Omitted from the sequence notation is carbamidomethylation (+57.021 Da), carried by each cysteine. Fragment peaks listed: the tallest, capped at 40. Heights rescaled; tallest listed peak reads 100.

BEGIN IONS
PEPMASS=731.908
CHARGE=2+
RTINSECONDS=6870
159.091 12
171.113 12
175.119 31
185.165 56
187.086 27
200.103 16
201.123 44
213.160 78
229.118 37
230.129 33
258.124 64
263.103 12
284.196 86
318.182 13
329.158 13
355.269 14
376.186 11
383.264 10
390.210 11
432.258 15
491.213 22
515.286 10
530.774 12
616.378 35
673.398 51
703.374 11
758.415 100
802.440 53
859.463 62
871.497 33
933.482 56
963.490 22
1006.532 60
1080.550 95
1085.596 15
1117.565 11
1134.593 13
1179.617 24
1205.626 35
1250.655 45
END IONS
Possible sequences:
#1 IVAVFMEGALGTVR 0.99
Mods: none | Elemental formula: C66H111N17O18S | Theoretical neutral mass: 1461.8014 Da | Explained intensity: 53% | Bonds covered: 9 of 13 | Species: Ruegeria pomeroyi | Observed mass: 1461.801 Da | Order not fixed by the main ion series: I1-V2, A9-L10, G11-V13
Ions assigned: 171.113 (internal-VA), 175.119 (y1+), 185.165 (a2+), 201.123 (internal-TV), 213.160 (b2+), 284.196 (b3+), 318.182 (internal-AVF), 355.269 (a4+), 383.264 (b4+), 432.258 (y4+), 616.378 (y6+), 673.398 (y7+), 802.440 (y8+), 933.482 (y9+), 1080.550 (y10+), 1179.617 (y11+), 1250.655 (y12+)
Probable second peptide in the scan: DLFDVLPAQSISR, charge 2, m/z 730.89; its peaks: 229.118 (b2+), 376.186 (b3+), 491.213 (b4+), 758.415 (y7+), 871.497 (y8+), 1085.596 (y10+)

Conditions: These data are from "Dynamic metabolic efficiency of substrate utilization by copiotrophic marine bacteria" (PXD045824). Organisms in this study: Alteromonas macleodii and Ruegeria pomeroyi DSS-3. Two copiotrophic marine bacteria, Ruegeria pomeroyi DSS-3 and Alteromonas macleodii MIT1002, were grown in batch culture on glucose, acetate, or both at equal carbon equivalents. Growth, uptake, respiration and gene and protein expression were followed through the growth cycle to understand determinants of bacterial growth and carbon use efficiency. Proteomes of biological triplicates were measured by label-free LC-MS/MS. Proteins were proteolysed with trypsin. Data were collected on Orbitrap Fusion.